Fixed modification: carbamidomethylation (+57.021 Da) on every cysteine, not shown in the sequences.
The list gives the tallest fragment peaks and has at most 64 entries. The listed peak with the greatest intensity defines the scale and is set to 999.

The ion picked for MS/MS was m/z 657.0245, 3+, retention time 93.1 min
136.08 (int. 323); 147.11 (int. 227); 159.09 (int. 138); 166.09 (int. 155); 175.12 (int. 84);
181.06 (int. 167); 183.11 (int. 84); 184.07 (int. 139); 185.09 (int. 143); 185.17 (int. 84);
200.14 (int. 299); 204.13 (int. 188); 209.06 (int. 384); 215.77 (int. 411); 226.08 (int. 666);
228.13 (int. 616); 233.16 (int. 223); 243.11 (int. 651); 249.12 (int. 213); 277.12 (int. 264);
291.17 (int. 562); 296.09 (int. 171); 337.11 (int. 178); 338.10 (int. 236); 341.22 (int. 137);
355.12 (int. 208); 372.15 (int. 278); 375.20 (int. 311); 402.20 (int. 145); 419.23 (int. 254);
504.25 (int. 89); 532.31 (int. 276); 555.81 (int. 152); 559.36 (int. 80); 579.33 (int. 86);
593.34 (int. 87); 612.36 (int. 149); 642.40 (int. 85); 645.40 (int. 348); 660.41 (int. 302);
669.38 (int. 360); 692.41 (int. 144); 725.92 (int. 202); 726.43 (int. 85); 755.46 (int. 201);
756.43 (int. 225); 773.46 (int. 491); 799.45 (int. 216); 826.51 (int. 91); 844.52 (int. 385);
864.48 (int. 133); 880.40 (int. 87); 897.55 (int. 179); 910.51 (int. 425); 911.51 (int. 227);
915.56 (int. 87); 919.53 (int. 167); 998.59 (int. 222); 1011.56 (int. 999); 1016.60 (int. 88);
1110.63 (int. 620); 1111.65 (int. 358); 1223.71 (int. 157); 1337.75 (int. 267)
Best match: NQEFINIVTHQLLQSGK 99%
Mods: none
Formula: C87H141N25O27
Theoretical neutral mass: 1968.0429 Da
Precursor mass error: +4.5 ppm
Cleavages seen: 14 of 16
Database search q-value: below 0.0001
Protein match: DUF1129 domain-containing protein (IGS65_009185, A0AAX1K249)
Protein positions: 10-26
Protein's organism: Streptococcus mutans
Measured neutral mass: 1968.052 Da
Stretches of unproven order: N1-Q2, H10-Q11
Peak annotations: y9 at 1011.56 | b2-NH3 at 226.08 | b2 at 243.11 | y10 at 1110.63 | internal-IN at 228.13 | y3 at 291.17 | y8 at 910.51 | y12++ at 669.38 | y6 at 645.40 | internal-FIN at 375.20 | internal-IN-CO at 200.14 | b3 at 372.15 | y5 at 532.31 | y12 at 1337.75 | internal-EF at 277.12 | y4 at 419.23 | y1 at 147.11 | y7-NH3 at 756.43 | y14++ at 799.45 | internal-EF-CO at 249.12 | b3-NH3 at 355.12 | y13++ at 725.92 | y2 at 204.13 | y11 at 1223.71 | y10++ at 555.81 | y11++ at 612.36 | y4-NH3 at 402.20 | internal-INI at 341.22 | internal-EFIN at 504.25

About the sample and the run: Organism: Streptococcus mutans serotype C. Recorded for this sample: material: cytoplasmic membrane; medium: Terleckyj defined medium; genotype: srtA deletion. Protease: trypsin. The spectra were recorded on Q Exactive HF.